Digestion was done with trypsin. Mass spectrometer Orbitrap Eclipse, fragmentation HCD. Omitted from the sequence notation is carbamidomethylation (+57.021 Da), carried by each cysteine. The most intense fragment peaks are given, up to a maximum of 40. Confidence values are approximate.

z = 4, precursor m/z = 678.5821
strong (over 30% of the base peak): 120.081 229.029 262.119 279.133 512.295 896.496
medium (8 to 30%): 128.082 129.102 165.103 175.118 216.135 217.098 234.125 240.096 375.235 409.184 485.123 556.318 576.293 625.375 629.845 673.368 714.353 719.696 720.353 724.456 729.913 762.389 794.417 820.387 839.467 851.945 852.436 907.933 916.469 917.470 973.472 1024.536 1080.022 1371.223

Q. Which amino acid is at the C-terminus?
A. R, that is, arginine.

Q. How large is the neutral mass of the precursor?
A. A neutral mass of 2710.299 Da follows from (m/z − 1.00728) × 4.

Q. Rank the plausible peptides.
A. FNFQQTNEDELSFSKGDVIHVTR (prob. 99%)

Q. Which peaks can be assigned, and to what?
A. 120.081 immonium F, 175.118 y1, 216.135 SK internal, 234.125 a2, 262.119 b2, 375.235 y3, 409.184 b3, 512.295 y4, 556.318 y10²⁺, 625.375 y5, 629.845 y11²⁺, 673.368 y12²⁺, 724.456 y6, 729.913 y13²⁺, 794.417 y14²⁺, 839.467 y7, 851.945 y15²⁺, 896.496 y8, 907.933 y16-NH3²⁺, 916.469 y16²⁺, 973.472 y17²⁺

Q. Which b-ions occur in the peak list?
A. b2 and b3.